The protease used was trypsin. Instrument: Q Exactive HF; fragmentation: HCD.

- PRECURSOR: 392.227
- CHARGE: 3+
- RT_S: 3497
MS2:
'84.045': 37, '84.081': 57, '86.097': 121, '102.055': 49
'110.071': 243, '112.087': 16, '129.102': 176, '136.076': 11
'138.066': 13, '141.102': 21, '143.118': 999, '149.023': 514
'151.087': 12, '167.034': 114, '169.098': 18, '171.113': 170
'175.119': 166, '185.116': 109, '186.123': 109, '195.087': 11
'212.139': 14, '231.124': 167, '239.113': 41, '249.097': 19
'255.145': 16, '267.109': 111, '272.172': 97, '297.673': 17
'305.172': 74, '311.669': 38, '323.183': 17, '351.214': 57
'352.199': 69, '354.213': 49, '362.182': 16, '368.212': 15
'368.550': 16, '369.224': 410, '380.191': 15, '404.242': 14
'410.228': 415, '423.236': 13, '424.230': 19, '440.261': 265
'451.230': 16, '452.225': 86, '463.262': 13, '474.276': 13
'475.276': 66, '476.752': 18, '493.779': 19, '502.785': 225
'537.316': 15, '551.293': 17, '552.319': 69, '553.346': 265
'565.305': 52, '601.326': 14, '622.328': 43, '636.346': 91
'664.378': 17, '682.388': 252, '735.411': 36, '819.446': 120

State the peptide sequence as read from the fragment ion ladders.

For precursor m/z 392.227 and charge 3+: neutral mass 1173.659 Da.

The y series is read from the C-terminus and starts from water plus a proton (19.018):
y1 175.119: +156.101 = R
y2 272.172: +97.053 = P
y3 369.224: +97.052 = P
y4 440.261: +71.037 = A
y5 553.346: +113.085 = L/I
y6 682.388: +129.042 = E
y7 819.446: +137.058 = H
Spacing between the final y ion and MH+: 355.22 = an unread stretch

The b ions, taken from the N-terminus, build up from a proton (1.007):
b2 171.113: +170.106 = tentatively A + V, or G + L/I, order unknown
b ion 622.328: +451.215 = an unread stretch
b ion 735.411: +113.083 = L/I

Between the cleavages of b 171.113 and y 819.446, by the precursor mass: 185.11 = tentatively G + K, order unknown

What the steps support is (170.106 Da)(185.11 Da)HELAPPR; they leave the rest open. Read L as L or I.

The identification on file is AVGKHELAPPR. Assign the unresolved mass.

Gap 170.106 -> AV (170.106)
Gap 185.11 -> GK (185.116)
Its calculated mass is 1173.662 Da, and the precursor gives 1173.659.

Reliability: confident, 99%
Assignments:
| m/z | ion |
|---|---|
| 175.12 | y1 |
| 272.17 | y2 |
| 369.22 | y3 |
| 185.12 | y3^2 |
| 440.26 | y4 |
| 553.35 | y5 |
| 682.39 | y6 |
| 819.45 | y7 |
| 410.23 | y7^2 |
| 474.28 | y8^2 |
| 502.79 | y9^2 |
| 552.32 | y10^2 |
| 368.55 | y10^3 |
| 171.11 | b2 |
| 622.33 | b6 |
| 311.67 | b6^2 |
| 735.41 | b7 |
| 368.21 | b7^2 |
| 255.15 | y2-NH3 |
| 351.21 | y3-H2O |
| 352.20 | y3-NH3 |
| 423.24 | y4-NH3 |
| 664.38 | y6-H2O |
| 493.78 | y9-H2O^2 |
| 475.28 | b5-H2O |
| 143.12 | a2 |
| 141.10 | int(AP-CO) |
| 169.10 | int(AP) |
| 186.12 | int(GK) |
| 239.11 | int(HE-CO) |
| 249.10 | int(HE-H2O) |
| 267.11 | int(HE) |
| 323.18 | int(GKH) |
| 362.18 | int(HEL-H2O) |
| 380.19 | int(HEL) |
| 451.23 | int(HELA) |
| 452.23 | int(GKHE) |
| 84.05 | imm(E-H2O) |
| 84.08 | imm(K-NH3) |
| 86.10 | imm(L/I) |
| 102.06 | imm(E) |
| 110.07 | imm(H) |
| 112.09 | imm(R-NH3) |